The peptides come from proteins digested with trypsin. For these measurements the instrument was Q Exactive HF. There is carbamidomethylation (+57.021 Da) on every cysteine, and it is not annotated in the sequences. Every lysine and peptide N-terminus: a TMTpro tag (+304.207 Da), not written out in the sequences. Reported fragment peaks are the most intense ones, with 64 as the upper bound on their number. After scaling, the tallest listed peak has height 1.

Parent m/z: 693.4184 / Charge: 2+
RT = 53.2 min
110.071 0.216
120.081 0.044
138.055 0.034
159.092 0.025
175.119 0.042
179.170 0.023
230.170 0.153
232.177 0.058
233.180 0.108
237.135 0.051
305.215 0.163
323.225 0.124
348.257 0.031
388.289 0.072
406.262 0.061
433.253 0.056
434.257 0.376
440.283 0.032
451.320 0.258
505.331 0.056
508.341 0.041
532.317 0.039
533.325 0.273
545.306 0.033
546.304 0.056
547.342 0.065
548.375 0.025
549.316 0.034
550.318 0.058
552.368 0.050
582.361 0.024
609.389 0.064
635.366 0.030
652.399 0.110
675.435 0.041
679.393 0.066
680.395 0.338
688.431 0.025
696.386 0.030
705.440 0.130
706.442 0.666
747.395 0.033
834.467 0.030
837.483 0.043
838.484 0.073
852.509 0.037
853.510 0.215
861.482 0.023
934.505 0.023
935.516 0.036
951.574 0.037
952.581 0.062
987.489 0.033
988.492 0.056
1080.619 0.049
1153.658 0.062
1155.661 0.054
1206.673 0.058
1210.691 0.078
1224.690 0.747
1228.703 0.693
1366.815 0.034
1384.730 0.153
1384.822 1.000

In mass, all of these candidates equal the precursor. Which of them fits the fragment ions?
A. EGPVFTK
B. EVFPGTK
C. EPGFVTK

Candidate B. Matched b and y ions by option: 6 for A, 11 for B and 6 for C.

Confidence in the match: confident
Fragment assignments:
- 451.320: y1
- 552.368: y2
- 609.389: y3
- 706.442: y4
- 853.510: y5
- 952.581: y6
- 434.257: b1
- 533.325: b2
- 680.395: b3
- 834.467: b5
- 935.516: b6
- 688.431: y4-H2O
- 406.262: a1
- 505.331: a2
- 652.399: a3
- 120.081: F immonium
- 305.215: tag ion